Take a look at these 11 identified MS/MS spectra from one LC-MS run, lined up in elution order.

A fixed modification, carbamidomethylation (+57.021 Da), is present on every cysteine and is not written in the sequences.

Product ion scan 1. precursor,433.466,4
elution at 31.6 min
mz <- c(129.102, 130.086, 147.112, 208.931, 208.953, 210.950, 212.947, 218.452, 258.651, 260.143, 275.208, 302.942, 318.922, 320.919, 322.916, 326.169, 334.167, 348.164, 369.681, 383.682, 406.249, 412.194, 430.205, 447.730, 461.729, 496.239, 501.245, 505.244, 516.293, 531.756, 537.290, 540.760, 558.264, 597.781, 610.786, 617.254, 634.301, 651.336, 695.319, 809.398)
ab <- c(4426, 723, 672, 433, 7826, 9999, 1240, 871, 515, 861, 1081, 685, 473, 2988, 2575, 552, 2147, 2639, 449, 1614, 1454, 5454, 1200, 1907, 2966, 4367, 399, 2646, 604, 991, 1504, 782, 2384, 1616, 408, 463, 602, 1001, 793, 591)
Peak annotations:
ion	m/z
y1+ +K	147.112
y2+ +K	275.208
y3+ +M	406.249
y4+ +M	537.290
y5+ +N	651.336
y5++	326.169
y7+ +SA	809.398
b4+	430.205
b5+ +A	501.245
b6+ +G	558.264
b7+ +H	695.319
b7++	348.164
b8++ +A	383.682
b9++ +G	412.194
b10++ +V	461.729
b11++ +S	505.244
b12++ +A	540.760
b13++ +N	597.781
y1-H2O+	129.102
y1-NH3+	130.086
y5-NH3+	634.301
b11-H2O++	496.239
b12-H2O++	531.756
internal MK	260.143
Best candidate: SRADAGHAGVSANMMKK 99%
Chemical formula: C69H119N25O23S2
Monoisotopic mass: 1729.8352 Da
From protein: Spindlin-1 (SPIN1, Q9Y657)
Organism: Homo sapiens
Observed mass: 1729.835 Da
Residues whose order the peaks leave open: S1-D4

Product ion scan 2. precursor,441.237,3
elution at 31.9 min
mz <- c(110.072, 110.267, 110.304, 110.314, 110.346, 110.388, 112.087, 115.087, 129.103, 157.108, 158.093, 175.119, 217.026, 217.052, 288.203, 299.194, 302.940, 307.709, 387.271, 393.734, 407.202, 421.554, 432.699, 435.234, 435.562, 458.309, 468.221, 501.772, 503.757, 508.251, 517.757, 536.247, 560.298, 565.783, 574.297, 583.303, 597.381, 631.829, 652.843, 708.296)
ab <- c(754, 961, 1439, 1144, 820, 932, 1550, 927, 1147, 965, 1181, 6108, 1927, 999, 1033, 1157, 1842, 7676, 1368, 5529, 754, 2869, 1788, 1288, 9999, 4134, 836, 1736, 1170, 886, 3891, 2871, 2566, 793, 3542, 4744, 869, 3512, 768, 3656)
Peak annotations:
ion	m/z
y1+ +R	175.119
y2+ +L	288.203
y3+ +V	387.271
y4+ +A	458.309
y5++ +R	307.709
y7++ +GD	393.734
y9++ +SE	501.772
y10++ +Y	583.303
b3+ +RYS	407.202
b4+ +E	536.247
b6+ +GD	708.296
b7++ +R	432.699
b8++ +A	468.221
b9++ +V	517.757
b10++ +L	574.297
y1-H2O+	157.108
y1-NH3+	158.093
y5-NH3+	597.381
y5-NH3++	299.194
b10-NH3++	565.783
a4+	508.251
prec-H2O+++	435.234
prec-NH3+++	435.562
immonium R-NH3	112.087
Best candidate: RYSEGDRAVLR 99%
Chemical formula: C55H92N20O18
Monoisotopic mass: 1320.6898 Da
From protein: Histone acetyltransferase KAT6A (KAT6A, Q92794)
Organism: Homo sapiens
Observed mass: 1320.689 Da
Residues whose order the peaks leave open: G5-D6

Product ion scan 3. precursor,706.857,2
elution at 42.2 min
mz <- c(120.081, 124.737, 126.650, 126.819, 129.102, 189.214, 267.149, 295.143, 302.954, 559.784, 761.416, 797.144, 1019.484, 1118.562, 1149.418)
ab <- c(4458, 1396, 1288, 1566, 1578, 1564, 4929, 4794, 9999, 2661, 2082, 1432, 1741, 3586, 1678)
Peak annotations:
ion	m/z
y7+	761.416
y9+ +EE	1019.484
y10+ +V	1118.562
y10++	559.784
b2+ +FF	295.143
y1-H2O+	129.102
a2+	267.149
immonium F	120.081
Best candidate: FFVEESAEKQAK 90%
Chemical formula: C64H97N15O21
Monoisotopic mass: 1411.6983 Da
From protein: RE1-silencing transcription factor (REST, Q13127)
Organism: Homo sapiens
Observed mass: 1411.699 Da
Residues whose order the peaks leave open: S6-K12

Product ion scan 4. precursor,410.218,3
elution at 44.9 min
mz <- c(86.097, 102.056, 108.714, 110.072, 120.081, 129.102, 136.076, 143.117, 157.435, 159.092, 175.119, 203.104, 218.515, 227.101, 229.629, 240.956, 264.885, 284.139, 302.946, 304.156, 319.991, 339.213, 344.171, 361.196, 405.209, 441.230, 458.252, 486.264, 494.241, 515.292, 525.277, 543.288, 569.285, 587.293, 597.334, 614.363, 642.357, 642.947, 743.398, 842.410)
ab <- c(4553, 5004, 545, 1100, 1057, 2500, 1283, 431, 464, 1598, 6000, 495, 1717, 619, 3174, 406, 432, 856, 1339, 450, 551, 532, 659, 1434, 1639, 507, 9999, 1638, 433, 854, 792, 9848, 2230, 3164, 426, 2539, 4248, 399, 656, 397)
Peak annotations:
ion	m/z
y1+ +R	175.119
y2+ +W	361.196
y3+ +P	458.252
y3++	229.629
y4+ +E	587.293
b4+	486.264
b5+ +G	543.288
b6+ +V	642.357
y2-NH3+	344.171
y4-H2O+	569.285
b3-H2O+	339.213
b5-H2O+	525.277
a5+	515.292
a6+	614.363
internal EP	227.101
internal PW	284.139
immonium L/I	86.097
immonium E	102.056
immonium W	159.092
Best candidate: RLSEGVEPWR 99%
Chemical formula: C54H85N17O16
Monoisotopic mass: 1227.6360 Da
From protein: Histone acetyltransferase KAT6A (KAT6A, Q92794)
Organism: Homo sapiens
Observed mass: 1227.632 Da
Residues whose order the peaks leave open: R1-E4

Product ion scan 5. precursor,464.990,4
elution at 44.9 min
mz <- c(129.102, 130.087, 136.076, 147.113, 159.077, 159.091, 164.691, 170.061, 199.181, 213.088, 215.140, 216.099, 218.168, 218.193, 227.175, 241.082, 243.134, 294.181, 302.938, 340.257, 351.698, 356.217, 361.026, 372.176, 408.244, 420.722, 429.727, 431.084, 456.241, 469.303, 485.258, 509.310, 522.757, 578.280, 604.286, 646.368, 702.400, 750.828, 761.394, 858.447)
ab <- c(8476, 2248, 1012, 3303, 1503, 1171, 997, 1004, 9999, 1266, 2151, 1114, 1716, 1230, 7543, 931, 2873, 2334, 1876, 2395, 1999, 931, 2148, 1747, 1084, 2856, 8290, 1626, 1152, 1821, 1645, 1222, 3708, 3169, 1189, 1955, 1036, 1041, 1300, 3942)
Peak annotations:
ion	m/z
y1+ +K	147.113
y2+ +F	294.181
y4+ +SK	509.310
y5+ +H	646.368
y6+ +D	761.394
y7+ +P	858.447
y7++	429.727
y9++ +DA	522.757
b2+ +IL	227.175
b3+ +I	340.257
b4+ +E	469.303
y1-H2O+	129.102
y1-NH3+	130.087
y7-H2O++	420.722
y8-H2O++	456.241
y10-NH3++	578.280
y13-NH3++	750.828
a2+	199.181
internal PD	213.088
internal IE-CO	215.140
internal SQ	216.099
internal IE	243.134
internal LIE	356.217
internal IEE	372.176
internal LIEE	485.258
Best candidate: ILIEESQDAPDHSKFK 99%
Chemical formula: C82H129N21O28
Monoisotopic mass: 1855.9316 Da
From protein: Transcription factor E2F7 (E2F7, Q96AV8)
Organism: Homo sapiens
Observed mass: 1855.931 Da
Residues whose order the peaks leave open: E5-Q7, D8-A9, S13-K14

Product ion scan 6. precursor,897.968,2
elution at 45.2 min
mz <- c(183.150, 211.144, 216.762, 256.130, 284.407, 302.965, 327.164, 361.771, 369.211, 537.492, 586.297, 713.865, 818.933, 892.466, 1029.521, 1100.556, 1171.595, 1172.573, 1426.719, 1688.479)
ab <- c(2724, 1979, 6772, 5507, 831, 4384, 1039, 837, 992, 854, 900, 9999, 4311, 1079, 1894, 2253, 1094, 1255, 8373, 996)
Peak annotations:
ion	m/z
y7+	892.466
y8+ +H	1029.521
y9+ +A	1100.556
y10+ +A	1171.595
y10++	586.297
y13+ +PSA	1426.719
y13++	713.865
y15++ +PL	818.933
b3+ +SAP	256.130
b4+ +L	369.211
internal PL-CO	183.150
internal PL	211.144
internal PSAA	327.164
Best candidate: SAPLPSAAAHQQQLYGR 90%
Chemical formula: C78H123N25O24
Monoisotopic mass: 1793.9173 Da
From protein: Histone acetyltransferase KAT6A (KAT6A, Q92794)
Organism: Homo sapiens
Observed mass: 1793.921 Da
Residues whose order the peaks leave open: S1-A2, P5-A7, Q11-R17

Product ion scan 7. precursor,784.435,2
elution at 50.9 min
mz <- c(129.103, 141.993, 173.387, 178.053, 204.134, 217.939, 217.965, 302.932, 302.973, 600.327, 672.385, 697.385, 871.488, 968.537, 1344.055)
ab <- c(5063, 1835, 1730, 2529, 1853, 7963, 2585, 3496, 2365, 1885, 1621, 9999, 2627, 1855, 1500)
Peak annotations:
ion	m/z
y2+ +GK	204.134
y7+	697.385
b6+	600.327
b9+ +ASI	871.488
b10+ +P	968.537
y1-H2O+	129.103
Best candidate: KADTALASIPPVAEGK 90%
Chemical formula: C69H118N18O23
Monoisotopic mass: 1566.8617 Da
From protein: OTU domain-containing protein 4 (OTUD4, Q01804)
Organism: Homo sapiens
Observed mass: 1566.855 Da
Residues whose order the peaks leave open: K1-L6, A7-I9, P11-E14, G15-K16

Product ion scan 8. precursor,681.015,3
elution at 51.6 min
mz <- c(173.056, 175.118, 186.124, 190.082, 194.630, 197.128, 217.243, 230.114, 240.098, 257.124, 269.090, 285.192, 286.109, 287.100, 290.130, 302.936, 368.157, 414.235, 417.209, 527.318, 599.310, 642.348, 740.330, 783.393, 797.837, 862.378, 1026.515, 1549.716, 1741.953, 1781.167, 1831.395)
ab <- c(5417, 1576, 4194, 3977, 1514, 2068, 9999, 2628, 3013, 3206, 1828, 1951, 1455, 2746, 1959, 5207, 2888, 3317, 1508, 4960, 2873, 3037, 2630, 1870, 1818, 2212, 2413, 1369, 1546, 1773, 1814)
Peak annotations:
ion	m/z
y2+ +GN	190.082
y4+ +LN	417.209
b2+ +GK	186.124
b3+ +V	285.192
b4+ +E	414.235
b5+ +I	527.318
b6+ +D	642.348
b9+ +QQQ	1026.515
y2-NH3+	173.056
y3-NH3+	287.100
Best candidate: GKVEIDQQQLTQQQLNGN 90%
Chemical formula: C84H141N27O32
Monoisotopic mass: 2040.0236 Da
From protein: PHD finger protein 6 (PHF6, Q8IWS0)
Organism: Homo sapiens
Observed mass: 2040.023 Da
Residues whose order the peaks leave open: G1-K2, L10-Q14, L15-N16, G17-N18

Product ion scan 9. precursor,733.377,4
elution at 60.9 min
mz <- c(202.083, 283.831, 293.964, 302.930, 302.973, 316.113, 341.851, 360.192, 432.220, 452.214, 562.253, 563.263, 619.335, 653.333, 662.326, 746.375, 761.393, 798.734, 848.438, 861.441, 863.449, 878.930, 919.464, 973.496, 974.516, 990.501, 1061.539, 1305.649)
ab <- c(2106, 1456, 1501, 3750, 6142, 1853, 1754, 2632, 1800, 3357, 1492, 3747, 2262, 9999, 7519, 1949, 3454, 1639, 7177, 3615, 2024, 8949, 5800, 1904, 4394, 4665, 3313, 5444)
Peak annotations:
ion	m/z
y4+	432.220
y5+ +M	563.263
y6+ +V	662.326
y7+ +V	761.393
y8+ +S	848.438
y9+ +A	919.464
y10+ +A	990.501
y11+ +A	1061.539
b13+	1305.649
b13++	653.333
b18++	878.930
b10-NH3+	974.516
internal EEG	316.113
internal PPAEG	452.214
Best candidate: GHVAIKAGQEEGQPPAEGLAAASVVMAADR 90%
Chemical formula: C124H204N38O42S
Monoisotopic mass: 2929.4716 Da
From protein: Testis-specific Y-encoded-like protein 1 (TSPYL1, Q9H0U9)
Organism: Homo sapiens
Observed mass: 2929.479 Da
Residues whose order the peaks leave open: G1-Q13, P14-G18, A27-R30

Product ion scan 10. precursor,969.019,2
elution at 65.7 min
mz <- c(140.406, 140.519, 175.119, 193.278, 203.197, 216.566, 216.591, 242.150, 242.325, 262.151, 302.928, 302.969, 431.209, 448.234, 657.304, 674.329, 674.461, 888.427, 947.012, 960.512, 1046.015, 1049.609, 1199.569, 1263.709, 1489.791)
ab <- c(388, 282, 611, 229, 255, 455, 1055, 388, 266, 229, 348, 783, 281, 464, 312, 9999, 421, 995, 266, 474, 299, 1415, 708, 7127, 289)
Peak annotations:
ion	m/z
y1+ +R	175.119
y3+ +CL	448.234
y5+ +PE	674.329
y7+ +VD	888.427
y10+ +PVD	1199.569
b2+ +LQ	242.150
b9+	1049.609
b11+ +VD	1263.709
b13+ +PE	1489.791
y3-NH3+	431.209
y5-NH3+	657.304
prec-NH3++	960.512
Best candidate: LQLNLRPVDVDPECLR 90%
Chemical formula: C83H141N25O26S
Monoisotopic mass: 1936.0200 Da
From protein: Histone acetyltransferase KAT6A (KAT6A, Q92794)
Organism: Homo sapiens
Observed mass: 1936.023 Da
Residues whose order the peaks leave open: L1-Q2, L3-R6, P7-D9, V10-D11, P12-E13, C14-L15

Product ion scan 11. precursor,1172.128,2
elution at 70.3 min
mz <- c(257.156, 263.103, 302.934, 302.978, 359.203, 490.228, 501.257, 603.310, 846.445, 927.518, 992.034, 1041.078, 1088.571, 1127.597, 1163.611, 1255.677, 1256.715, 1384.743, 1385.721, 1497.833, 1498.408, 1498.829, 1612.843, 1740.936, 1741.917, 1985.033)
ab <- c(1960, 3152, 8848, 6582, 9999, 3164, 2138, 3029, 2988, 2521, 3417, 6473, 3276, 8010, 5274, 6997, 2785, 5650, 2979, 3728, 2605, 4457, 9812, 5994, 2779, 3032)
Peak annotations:
ion	m/z
y3+ +PSR	359.203
y9+	1127.597
y10+ +K	1255.677
y11+ +E	1384.743
y12+ +L	1497.833
y13+ +D	1612.843
y14+ +K	1740.936
y15++ +L	927.518
y17++ +VQ	1041.078
b2+ +FD	263.103
b4+ +VQ	490.228
b5+ +L	603.310
b7+ +KD	846.445
b9+ +LE	1088.571
b16+	1985.033
b11-NH3+	1385.721
prec-NH3++	1163.611
y12+ M+1	1498.829
Best candidate: FDVQLKDLEKWQNNLLPSR 99%
Chemical formula: C106H167N29O31
Monoisotopic mass: 2342.2383 Da
From protein: Small ribosomal subunit protein uS8 (RPS15A, P62244)
Organism: Homo sapiens
Observed mass: 2342.241 Da
Residues whose order the peaks leave open: F1-D2, V3-Q4, W11-L16, P17-R19

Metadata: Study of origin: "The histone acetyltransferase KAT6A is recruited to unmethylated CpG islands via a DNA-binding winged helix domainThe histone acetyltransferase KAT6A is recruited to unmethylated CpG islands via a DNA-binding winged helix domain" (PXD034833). The biological source of the sample is Homo sapiens. Conditions of this sample: strain: HEK293; material: cells; extract: FLAG immunoprecipitation. Cleavage enzyme: trypsin. Instrument = Q Exactive HF; fragmentation = HCD.